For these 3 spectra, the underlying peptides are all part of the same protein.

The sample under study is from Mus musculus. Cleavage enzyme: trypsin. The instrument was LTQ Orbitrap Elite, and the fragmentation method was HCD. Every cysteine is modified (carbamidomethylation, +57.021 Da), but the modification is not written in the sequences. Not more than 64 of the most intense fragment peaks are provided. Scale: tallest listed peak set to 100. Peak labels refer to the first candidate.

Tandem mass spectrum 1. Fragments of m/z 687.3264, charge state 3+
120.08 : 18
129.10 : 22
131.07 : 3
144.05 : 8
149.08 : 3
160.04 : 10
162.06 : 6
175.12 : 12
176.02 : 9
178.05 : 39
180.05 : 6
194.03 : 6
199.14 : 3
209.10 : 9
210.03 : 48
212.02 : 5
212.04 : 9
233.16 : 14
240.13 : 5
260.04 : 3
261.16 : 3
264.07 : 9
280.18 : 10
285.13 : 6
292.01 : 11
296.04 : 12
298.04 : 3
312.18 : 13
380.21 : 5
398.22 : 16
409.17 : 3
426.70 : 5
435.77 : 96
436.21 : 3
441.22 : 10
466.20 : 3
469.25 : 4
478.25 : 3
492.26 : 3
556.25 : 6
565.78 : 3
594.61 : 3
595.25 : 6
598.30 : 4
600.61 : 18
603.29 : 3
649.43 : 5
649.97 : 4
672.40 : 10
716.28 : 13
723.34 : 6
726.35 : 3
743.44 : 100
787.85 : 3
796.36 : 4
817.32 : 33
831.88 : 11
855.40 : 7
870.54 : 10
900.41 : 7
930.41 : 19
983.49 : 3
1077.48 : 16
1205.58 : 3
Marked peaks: immonium F at 120.08, y1 at 175.12, a2 at 233.16, b2 at 261.16, y2 at 312.18, b3-H2O at 380.21, b3 at 398.22, y6^2+ at 409.17, y3 at 441.22, HAEQ internal at 466.20, b4 at 469.25, y4 at 556.25, b9^2+ at 565.78, b5 at 598.30, y14^3+ at 600.61, y9^2+ at 603.29, y5 at 716.28, b6 at 726.35, y12-NH3^2+ at 787.85, y12^2+ at 796.36, y6 at 817.32, y13^2+ at 831.88, b7 at 855.40, y14^2+ at 900.41, y7 at 930.41, b8 at 983.49, y8 at 1077.48, y9 at 1205.58
What it could be: {"LFHAEQEKFLTCDEHR": "confident"}

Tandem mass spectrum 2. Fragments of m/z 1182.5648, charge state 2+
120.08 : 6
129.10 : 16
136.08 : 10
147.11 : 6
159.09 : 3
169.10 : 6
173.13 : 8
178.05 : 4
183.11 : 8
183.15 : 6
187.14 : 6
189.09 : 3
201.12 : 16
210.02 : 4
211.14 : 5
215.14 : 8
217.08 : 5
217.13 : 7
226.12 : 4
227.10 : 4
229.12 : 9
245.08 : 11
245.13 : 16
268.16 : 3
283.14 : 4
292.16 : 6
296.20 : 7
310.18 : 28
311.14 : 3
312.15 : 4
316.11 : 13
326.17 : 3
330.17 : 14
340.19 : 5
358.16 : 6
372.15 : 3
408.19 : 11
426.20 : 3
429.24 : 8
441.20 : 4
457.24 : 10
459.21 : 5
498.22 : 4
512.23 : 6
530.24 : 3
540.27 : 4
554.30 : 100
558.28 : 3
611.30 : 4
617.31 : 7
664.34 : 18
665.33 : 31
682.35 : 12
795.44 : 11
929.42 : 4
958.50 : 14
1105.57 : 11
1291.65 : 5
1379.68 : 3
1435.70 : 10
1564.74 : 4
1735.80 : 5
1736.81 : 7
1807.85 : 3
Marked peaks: immonium F at 120.08, y1-H2O at 129.10, immonium Y at 136.08, y1 at 147.11, immonium W at 159.09, a2 at 173.13, b2-H2O at 183.11, TL-CO internal at 187.14, b2 at 201.12, TL internal at 215.14, DE-CO internal at 217.08, PF-CO internal at 217.13, QP internal at 226.12, LD internal at 229.12, DE internal at 245.08, PF internal at 245.13, FY-CO internal at 283.14, y2-H2O at 292.16, b3-H2O at 296.20, y2 at 310.18, FY internal at 311.14, TLD-H2O internal at 312.15, DEA internal at 316.11, TLD internal at 330.17, LDE internal at 358.16, EAGN internal at 372.15, PFY internal at 408.19, y3 at 457.24, TLDE internal at 459.21, b5-H2O at 540.27, y4 at 554.30, b5 at 558.28, b6-H2O at 611.30, y5-NH3 at 665.33, y5 at 682.35, y6 at 795.44, b9 at 929.42, y7 at 958.50, y8 at 1105.57, y9 at 1291.65, y11 at 1435.70, y12 at 1564.74, y14 at 1735.80, y14 isotope at 1736.81
What it could be: {"VTLDEAGNEGSWFYIQPFYK": "confident"}

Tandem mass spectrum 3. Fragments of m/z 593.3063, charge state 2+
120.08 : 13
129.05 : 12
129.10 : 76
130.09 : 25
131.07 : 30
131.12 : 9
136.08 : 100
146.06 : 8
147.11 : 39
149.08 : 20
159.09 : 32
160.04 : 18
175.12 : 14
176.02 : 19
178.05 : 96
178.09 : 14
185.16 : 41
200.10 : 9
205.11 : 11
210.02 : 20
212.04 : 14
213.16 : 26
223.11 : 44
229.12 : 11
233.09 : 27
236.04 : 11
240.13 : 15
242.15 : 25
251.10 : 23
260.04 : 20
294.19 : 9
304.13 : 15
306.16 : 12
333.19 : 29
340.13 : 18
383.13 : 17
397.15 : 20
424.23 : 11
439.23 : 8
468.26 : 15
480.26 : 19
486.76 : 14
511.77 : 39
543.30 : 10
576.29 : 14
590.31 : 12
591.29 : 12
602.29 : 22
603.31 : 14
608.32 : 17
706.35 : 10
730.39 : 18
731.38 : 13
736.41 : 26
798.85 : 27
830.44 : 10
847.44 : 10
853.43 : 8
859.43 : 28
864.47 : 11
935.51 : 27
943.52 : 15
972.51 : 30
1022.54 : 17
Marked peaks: immonium F at 120.08, y1-H2O at 129.10, y1-NH3 at 130.09, immonium Y at 136.08, y1 at 147.11, immonium W at 159.09, AQ internal at 200.10, a2 at 223.11, b2-H2O at 233.09, b2 at 251.10, b3-H2O at 304.13, y2 at 333.19, y6-NH3^2+ at 424.23, y7^2+ at 468.26, y3 at 480.26, y8^2+ at 511.77, y4-H2O at 590.31, y4-NH3 at 591.29, y4 at 608.32, b6 at 706.35, y5 at 736.41, y6-NH3 at 847.44, b7 at 853.43, y6 at 864.47, y7 at 935.51, y8 at 1022.54
What it could be: {"YSAQKQFWK": "confident"}

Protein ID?
Inositol 1,4,5-trisphosphate-gated calcium channel ITPR1 (Itpr1, P11881).